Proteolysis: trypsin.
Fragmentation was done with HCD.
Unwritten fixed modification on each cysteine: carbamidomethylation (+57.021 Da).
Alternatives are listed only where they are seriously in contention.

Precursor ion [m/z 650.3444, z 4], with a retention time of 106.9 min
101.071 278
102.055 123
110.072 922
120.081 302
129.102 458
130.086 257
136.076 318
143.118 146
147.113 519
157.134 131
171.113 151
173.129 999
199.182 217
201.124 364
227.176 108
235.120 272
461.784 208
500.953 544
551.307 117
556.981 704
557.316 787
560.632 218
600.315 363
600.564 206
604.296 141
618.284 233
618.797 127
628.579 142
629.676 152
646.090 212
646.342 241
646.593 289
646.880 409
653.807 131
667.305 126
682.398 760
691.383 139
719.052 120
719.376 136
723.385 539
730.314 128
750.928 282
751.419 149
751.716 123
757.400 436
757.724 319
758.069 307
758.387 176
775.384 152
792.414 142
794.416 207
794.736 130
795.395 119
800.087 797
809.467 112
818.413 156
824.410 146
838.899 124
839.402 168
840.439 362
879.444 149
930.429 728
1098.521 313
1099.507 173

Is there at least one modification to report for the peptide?
Modifications to report: none.

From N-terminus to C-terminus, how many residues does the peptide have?
The peptide has 25 residues.

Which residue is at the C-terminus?
It is lysine (K).

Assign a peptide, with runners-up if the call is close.
1) SLQDASRGDPAHAGLAELGHRLAQK, probability 0.99

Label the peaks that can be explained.
| m/z | ion |
|---|---|
| 173.129 | a2+ |
| 110.072 | imm(H) |
| 800.087 | y23+++ |
| 557.316 | y16+++ M+1 |
| 682.398 | y13++ |
| 930.429 | b9+ |
| 556.981 | y16+++ |
| 500.953 | y14+++ |
| 147.113 | y1+ |
| 129.102 | y1-H2O+ |
| 757.400 | y22+++ |
| 646.880 | y12++ |
| 201.124 | b2+ |
| 600.315 | y23++++ |
| 1098.521 | b11+ |
| 646.593 | precursor-NH3++++ M+2 |
| 750.928 | y14++ |
| 101.071 | imm(Q) |
| 130.086 | y1-NH3+ |
| 646.342 | precursor-NH3++++ M+1 |
| 618.284 | b12++ |
| 646.090 | precursor-NH3++++ |
| 461.784 | y8++ |
| 600.564 | y23++++ M+1 |
| 758.387 | b7+ |
| 839.402 | b17++ M+1 |
| 171.113 | int. GL |
| 143.118 | int. GL-CO |
| 653.807 | b13++ |
| 838.899 | b17++ |
| 102.055 | imm(E) |
| 751.716 | b22+++ |
| 719.052 | y21+++ |
| 809.467 | y7+ |